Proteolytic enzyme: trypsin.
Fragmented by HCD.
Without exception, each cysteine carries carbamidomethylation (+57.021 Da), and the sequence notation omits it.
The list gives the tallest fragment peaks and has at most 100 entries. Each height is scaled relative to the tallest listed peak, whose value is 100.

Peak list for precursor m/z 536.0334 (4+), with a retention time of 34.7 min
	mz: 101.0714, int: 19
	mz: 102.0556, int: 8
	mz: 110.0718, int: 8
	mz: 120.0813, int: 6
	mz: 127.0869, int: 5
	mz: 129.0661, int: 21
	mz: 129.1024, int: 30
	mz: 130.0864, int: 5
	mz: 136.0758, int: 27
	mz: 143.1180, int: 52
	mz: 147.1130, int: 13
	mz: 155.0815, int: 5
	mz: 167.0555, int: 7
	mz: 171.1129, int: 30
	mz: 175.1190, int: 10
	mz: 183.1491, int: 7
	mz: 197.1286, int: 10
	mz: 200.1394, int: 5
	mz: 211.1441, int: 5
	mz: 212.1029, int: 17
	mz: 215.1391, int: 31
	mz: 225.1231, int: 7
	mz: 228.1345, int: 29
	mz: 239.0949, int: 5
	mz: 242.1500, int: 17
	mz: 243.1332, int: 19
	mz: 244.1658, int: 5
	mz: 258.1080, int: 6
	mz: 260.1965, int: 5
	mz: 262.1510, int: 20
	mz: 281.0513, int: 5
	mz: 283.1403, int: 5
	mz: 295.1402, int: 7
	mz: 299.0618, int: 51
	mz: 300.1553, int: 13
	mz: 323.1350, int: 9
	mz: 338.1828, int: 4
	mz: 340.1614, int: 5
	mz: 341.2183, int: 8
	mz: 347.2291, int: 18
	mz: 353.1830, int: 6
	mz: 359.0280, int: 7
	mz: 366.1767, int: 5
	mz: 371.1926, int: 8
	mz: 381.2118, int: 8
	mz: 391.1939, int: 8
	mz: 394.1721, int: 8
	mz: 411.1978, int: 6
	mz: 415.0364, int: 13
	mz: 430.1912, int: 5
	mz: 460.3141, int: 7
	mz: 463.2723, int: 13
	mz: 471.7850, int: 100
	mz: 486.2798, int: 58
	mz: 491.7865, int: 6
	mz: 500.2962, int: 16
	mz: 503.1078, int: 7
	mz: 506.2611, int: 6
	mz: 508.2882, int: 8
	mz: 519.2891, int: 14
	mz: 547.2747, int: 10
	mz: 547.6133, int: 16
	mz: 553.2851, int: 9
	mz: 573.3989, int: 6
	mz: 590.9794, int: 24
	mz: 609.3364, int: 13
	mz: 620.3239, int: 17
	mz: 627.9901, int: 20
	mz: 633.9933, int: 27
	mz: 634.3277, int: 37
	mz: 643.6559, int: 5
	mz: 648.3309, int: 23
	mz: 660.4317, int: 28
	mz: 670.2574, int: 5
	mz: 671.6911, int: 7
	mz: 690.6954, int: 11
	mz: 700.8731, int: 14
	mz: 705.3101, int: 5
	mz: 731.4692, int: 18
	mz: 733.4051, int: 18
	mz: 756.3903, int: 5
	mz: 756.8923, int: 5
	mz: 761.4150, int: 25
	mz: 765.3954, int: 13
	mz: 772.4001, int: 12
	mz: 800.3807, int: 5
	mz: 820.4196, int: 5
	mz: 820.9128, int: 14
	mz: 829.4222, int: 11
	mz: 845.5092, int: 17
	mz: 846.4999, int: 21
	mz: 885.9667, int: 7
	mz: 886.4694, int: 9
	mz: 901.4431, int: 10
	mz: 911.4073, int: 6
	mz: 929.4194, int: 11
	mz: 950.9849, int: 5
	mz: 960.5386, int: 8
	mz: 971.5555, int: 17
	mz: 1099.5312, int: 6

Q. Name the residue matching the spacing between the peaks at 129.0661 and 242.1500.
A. The match is leucine or isoleucine (L/I): gap 113.0839, residue mass 113.0841.

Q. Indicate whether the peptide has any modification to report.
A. No, none to report.

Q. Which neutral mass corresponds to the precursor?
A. 2140.104 Da. Working: subtract the proton mass 1.00728 from the m/z, then multiply by 4.

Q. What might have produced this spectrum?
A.
* AGIEIQEGKEDPLLEKESR: near certain, 99%

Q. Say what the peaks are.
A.
101.0714 a2
102.0556 imm(E)
129.0661 b2
175.1190 y1
242.1500 b3
262.1510 y2
300.1553 int(GIE)
353.1830 b4-H2O
371.1926 b4
381.2118 y6 2+
391.1939 y3
430.1912 int(GKED)
486.2798 y8 2+
519.2891 y4
553.2851 y14 3+
590.9794 y15 3+
633.9933 y16 3+
634.3277 y16 3+ isotope
648.3309 y5
671.6911 y17 3+
690.6954 y18 3+
700.8731 y12 2+
756.3903 y13-H2O 2+
756.8923 y13-H2O 2+ isotope
761.4150 y6
765.3954 y13 2+
820.4196 y14-H2O 2+
820.9128 y14-NH3 2+
829.4222 y14 2+
885.9667 y15 2+
886.4694 y15 2+ isotope
971.5555 y8

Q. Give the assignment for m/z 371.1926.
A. The ion b4 gives the peak at m/z 371.1926; it corresponds to the first 4 residues (AGIE), charge 1+.